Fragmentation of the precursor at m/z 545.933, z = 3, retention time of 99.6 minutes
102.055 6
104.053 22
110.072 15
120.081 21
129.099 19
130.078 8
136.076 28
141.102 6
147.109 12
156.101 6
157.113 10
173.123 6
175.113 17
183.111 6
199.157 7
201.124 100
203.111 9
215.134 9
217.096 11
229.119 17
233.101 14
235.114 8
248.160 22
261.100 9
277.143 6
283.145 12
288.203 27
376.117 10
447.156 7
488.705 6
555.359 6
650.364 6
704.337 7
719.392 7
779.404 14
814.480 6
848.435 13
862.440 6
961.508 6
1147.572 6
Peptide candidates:
1) DIMEDAIEDKLDTK: 90%
Modifications: none
Chemical formula: C68H114N16O28S
Theoretical neutral mass: 1634.7709 Da
Share of listed intensity explained: 39%
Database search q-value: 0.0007
Source protein: Syntaxin-binding protein 1 (STXBP1, A0A1D5PHU2)
Protein's organism: Gallus gallus
Fragment matches:
102.055 6 imm E
104.053 22 imm M
110.072 15 ?
120.081 21 ?
129.099 19 ?
130.078 8 ?
136.076 28 ?
141.102 6 ?
147.109 12 ?
156.101 6 ?
157.113 10 ?
173.123 6 ?
175.113 17 ?
183.111 6 ?
199.157 7 ?
201.124 100 a2
203.111 9 ?
215.134 9 ?
217.096 11 ?
229.119 17 b2
233.101 14 ?
235.114 8 ?
248.160 22 y2
261.100 9 ?
277.143 6 ?
283.145 12 ?
288.203 27 ?
376.117 10 MED internal
447.156 7 MEDA internal
488.705 6 ?
555.359 6 ?
650.364 6 ?
704.337 7 y12++
719.392 7 y6
779.404 14 ?
814.480 6 ?
848.435 13 y7
862.440 6 ?
961.508 6 ?
1147.572 6 ?

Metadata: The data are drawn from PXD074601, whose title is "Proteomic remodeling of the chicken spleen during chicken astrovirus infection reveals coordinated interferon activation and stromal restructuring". Species sampled: Gallus gallus. Sample details: strain: specific-pathogen-free White Leghorn; material: spleen; time: 4 days post-infection. The proteins had been digested by trypsin. The measurements were made on Q Exactive.